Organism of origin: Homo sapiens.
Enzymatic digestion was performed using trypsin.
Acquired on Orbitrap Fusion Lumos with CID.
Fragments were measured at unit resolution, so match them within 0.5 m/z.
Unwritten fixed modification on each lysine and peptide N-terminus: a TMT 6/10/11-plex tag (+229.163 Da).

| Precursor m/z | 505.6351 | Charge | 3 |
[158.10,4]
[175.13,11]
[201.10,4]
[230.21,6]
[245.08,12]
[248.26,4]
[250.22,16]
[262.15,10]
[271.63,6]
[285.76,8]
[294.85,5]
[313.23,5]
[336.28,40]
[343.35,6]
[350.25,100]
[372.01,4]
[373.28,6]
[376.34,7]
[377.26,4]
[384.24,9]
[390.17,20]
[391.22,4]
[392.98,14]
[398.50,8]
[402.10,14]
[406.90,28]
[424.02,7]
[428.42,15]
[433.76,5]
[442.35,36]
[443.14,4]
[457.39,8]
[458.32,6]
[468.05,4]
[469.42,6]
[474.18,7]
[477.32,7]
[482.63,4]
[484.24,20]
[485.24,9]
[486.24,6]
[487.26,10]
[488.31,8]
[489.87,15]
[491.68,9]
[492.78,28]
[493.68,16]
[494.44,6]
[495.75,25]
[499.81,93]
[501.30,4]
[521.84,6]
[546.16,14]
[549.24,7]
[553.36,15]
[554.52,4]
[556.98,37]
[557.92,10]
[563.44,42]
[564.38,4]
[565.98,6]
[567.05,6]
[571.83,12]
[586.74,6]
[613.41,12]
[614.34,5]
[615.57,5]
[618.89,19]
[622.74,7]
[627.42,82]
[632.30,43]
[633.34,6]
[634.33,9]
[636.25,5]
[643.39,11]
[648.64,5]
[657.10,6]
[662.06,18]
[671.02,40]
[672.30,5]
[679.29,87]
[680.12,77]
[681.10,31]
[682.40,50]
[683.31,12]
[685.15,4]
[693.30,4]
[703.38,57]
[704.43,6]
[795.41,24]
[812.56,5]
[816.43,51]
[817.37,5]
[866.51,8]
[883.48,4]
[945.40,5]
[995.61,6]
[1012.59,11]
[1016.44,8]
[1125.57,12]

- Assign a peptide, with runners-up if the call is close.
  * LRAEIAEIQSR [0.99]

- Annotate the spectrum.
  y1-NH3+ = 158.10, y1+ = 175.13, y2-NH3+ = 245.08, b2++ = 250.22, y2+ = 262.15, b4++ = 350.25, y3+ = 390.17, y3+ isotope = 391.22, b5++ = 406.90, b6++ = 442.35, precursor-H2O+++ = 499.81, b3-NH3+ = 553.36, b3-NH3+ isotope = 554.52, b8++ = 563.44, b9++ = 627.42, y5+ = 632.30, y5+ isotope = 633.34, b10-H2O++ = 662.06, b10++ = 671.02, b4-NH3+ = 682.40, b4-NH3+ isotope = 683.31, y6+ = 703.38, y6+ isotope = 704.43, b5+ = 812.56, y7+ = 816.43, y7+ isotope = 817.37, b6-NH3+ = 866.51, b6+ = 883.48, y8+ = 945.40, b7+ = 1012.59, y9+ = 1016.44, b8+ = 1125.57

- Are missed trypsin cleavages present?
  1 in total, after R2.